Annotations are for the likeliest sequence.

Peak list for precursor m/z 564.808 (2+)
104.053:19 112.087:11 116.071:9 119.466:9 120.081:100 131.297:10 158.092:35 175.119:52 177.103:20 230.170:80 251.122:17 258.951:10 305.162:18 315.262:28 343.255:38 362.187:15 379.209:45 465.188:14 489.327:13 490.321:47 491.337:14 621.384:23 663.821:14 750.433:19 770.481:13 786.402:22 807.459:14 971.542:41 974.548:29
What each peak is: 175.119 -> y1+, 379.209 -> y3+, 343.255 -> b1+, 490.321 -> b2+, 621.384 -> b3+, 158.092 -> y1-NH3+, 305.162 -> y2-NH3+, 362.187 -> y3-NH3+, 315.262 -> a1+, 465.188 -> internal-FMEG, 104.053 -> imm. M, 112.087 -> imm. R-NH3, 120.081 -> imm. F, 230.170 -> tag ion
Best match: [+229.1629]-LFMEGFR
Reliability: 99%
Competing matches: none
Modified residues: a TMT 6/10/11-plex tag on the N-terminus | Molecular formula: C50[13C]4H82N11[15N]O12S | Theoretical neutral mass: 1127.6000 Da | Share of listed intensity explained: 67% | Bonds covered: 5 of 6 | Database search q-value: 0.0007 | Organism: Mus musculus | Neutral mass: 1127.601 Da

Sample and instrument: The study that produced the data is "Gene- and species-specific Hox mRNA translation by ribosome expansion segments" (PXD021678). Taxonomy: Mus musculus. Conditions of this sample: strain: FVB; material: embryo lysate; time: embryonic day 11.5; extract: 4xS1m aptamer RNA pulldown, RNase A eluate. The peptides come from proteins digested with trypsin. MS2 spectra: HCD, acquired on LTQ Orbitrap Elite.